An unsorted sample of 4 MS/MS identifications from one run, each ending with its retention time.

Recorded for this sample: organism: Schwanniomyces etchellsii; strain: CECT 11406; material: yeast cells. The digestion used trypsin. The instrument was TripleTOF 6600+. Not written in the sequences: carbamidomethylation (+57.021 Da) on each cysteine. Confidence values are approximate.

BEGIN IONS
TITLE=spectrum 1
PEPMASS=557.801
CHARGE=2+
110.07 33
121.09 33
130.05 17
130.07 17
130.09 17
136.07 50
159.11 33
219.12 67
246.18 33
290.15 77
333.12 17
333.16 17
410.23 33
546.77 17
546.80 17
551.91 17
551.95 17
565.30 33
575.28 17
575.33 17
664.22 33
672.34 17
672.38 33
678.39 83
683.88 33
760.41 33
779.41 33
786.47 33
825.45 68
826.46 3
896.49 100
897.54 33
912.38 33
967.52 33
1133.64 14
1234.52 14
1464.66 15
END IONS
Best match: FAAFITSMVK, probability 0.99
Peak assignments: 130.09 = y_1-17, 219.12 = b_2, 246.18 = y_2, 290.15 = b_3, 565.30 = y_5, 678.39 = y_6, 825.45 = y_7, 896.49 = y_8, 967.52 = y_9
RT (min): 27.8

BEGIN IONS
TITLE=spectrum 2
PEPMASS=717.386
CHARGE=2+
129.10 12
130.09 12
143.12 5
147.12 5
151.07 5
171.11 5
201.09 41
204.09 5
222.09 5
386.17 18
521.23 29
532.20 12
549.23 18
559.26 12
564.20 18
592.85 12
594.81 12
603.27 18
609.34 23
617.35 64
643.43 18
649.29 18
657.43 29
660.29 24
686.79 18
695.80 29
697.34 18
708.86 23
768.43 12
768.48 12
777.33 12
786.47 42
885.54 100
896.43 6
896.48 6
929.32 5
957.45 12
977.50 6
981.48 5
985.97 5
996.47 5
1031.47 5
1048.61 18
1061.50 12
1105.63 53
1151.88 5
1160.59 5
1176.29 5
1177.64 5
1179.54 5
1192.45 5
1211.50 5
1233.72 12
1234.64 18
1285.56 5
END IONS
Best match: AEQGYVEPSVVKK, probability 0.99
Peak assignments: 201.09 = b_2, 386.17 = b_4, 532.20 = b_5-17, 549.23 = b_5, 617.35 = y_11^2, 657.43 = y_6, 786.47 = y_7, 885.54 = y_8, 1048.61 = y_9, 1105.63 = y_10
RT (min): 9.7

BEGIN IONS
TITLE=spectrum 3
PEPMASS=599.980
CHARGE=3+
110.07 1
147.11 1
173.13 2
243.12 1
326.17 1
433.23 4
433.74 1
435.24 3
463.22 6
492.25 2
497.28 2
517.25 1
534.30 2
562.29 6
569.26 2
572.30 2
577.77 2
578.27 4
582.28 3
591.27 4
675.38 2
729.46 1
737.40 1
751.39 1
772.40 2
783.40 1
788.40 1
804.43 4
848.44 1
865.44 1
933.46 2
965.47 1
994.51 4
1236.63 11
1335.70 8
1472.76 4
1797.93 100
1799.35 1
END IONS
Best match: [Gln->pyro-Glu]-QTIHVLEEPDRPQPR, probability 0.99
Peak assignments: 110.07 = immonium H, 326.17 = b_3, 433.23 = y_7^2, 435.24 = a_4, 463.22 = b_4, 497.28 = y_4, 562.29 = b_5, 675.38 = b_6, 751.39 = y_6-17, 804.43 = b_7, 848.44 = y_7-17, 933.46 = b_8, 994.51 = y_8, 1236.63 = y_10, 1335.70 = y_11, 1472.76 = y_12, 1797.93 = p
RT (min): 16.0

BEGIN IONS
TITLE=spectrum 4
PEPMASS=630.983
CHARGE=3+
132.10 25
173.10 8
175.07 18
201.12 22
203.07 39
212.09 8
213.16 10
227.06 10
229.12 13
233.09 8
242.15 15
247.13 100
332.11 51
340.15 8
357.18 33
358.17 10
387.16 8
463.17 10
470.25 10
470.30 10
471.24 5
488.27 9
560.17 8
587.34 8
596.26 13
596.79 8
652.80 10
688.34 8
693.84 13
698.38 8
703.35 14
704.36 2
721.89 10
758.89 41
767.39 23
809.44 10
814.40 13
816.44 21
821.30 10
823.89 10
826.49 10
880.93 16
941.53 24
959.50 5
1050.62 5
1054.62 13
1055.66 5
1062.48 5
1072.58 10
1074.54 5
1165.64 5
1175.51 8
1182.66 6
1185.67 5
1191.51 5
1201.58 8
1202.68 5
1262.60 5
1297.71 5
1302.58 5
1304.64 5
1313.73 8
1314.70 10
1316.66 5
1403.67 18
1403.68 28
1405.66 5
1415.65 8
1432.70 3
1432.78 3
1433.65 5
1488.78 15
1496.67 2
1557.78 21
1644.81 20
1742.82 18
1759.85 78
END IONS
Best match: SDEMDDKLKEIVLQDI, probability 0.99
Peak assignments: 132.10 = y_1, 175.07 = a_2, 203.07 = b_2, 229.12 = y_2-18, 242.15 = internal-LQ, 247.13 = y_2, 332.11 = b_3, 357.18 = y_3-18, 470.30 = internal-KEIV, 471.24 = y_4-17, 488.27 = y_4, 560.17 = b_5-18, 587.34 = y_5, 596.26 = b_10^2, 652.80 = b_11^2, 693.84 = b_12-17^2, 758.89 = b_13^2, 814.40 = b_14-17^2, 821.30 = b_7, 1062.48 = b_9, 1191.51 = b_10, 1403.67 = b_12, 1644.81 = b_14, 1742.82 = b_15-17, 1759.85 = b_15
RT (min): 32.8